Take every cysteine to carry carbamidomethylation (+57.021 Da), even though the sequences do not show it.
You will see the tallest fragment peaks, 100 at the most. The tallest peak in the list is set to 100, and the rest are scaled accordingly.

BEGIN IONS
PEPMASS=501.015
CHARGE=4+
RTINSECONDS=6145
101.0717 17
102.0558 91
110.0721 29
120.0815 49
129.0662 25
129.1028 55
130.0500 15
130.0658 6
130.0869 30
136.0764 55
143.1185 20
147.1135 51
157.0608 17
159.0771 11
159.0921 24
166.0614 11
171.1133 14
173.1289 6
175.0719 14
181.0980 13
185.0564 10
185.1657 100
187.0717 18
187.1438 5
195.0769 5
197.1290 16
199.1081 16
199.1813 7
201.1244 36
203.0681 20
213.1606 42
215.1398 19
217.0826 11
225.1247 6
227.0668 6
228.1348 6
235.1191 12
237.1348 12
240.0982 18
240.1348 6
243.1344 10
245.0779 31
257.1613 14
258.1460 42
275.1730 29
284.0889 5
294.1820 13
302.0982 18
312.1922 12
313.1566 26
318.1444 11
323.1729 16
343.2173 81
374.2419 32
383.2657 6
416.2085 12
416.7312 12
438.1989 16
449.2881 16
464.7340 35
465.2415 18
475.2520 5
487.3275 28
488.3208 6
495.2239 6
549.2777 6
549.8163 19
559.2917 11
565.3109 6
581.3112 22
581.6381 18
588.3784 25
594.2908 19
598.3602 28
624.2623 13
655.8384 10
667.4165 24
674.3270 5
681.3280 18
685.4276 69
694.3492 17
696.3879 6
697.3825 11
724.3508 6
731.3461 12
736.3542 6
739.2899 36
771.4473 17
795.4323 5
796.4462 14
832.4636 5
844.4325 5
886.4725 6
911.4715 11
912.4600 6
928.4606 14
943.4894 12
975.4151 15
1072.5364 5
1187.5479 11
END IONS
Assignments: y(1) = 147.11; y(2) = 275.17; y(3) = 374.24; y(4) = 487.33; y(5) = 588.38; y(6) = 685.43; y(6)++ = 343.22; b(2) = 213.16; b(4) = 449.29; b(7) = 771.45; b(8) = 886.47; b(9) = 943.49; b(10) = 1072.54; b(11)++ = 594.29; y(1)-H2O = 129.10; y(1)-NH3 = 130.09; y(2)-H2O = 257.16; y(2)-NH3 = 258.15; y(6)-H2O = 667.42; y(7)-H2O = 796.45; y(8)-NH3 = 912.46; y(10)-H2O++ = 549.28; a(2) = 185.17; int DGE-H2O = 284.09; int PTL-H2O = 294.18; int DGE = 302.10; int PTL = 312.19; int PPQ = 323.17; int PPQD = 438.20; int PPQDG = 495.22; int PPQDGE = 624.26; immonium Q = 101.07; immonium E = 102.06; immonium H = 110.07
Suggested sequence: VLVHPPQDGEDEPTLVQK
Chance of being right: 0.99
Other contenders: none
Modifications: none
Molecular formula: C88H141N23O30
From protein: ATP-dependent Clp protease proteolytic subunit, mitochondrial (CLPP, Q16740)
Protein positions: 244-261
Species: Homo sapiens
Measured neutral mass: 2000.031 Da

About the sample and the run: The biological material was derived from Homo sapiens. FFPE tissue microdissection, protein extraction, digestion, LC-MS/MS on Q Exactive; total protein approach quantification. Conditions of this sample: material: colorectal tissue, microdissected cells (FFPE); clinical group: adenoma. The proteins were cleaved with trypsin. Fragmented by HCD.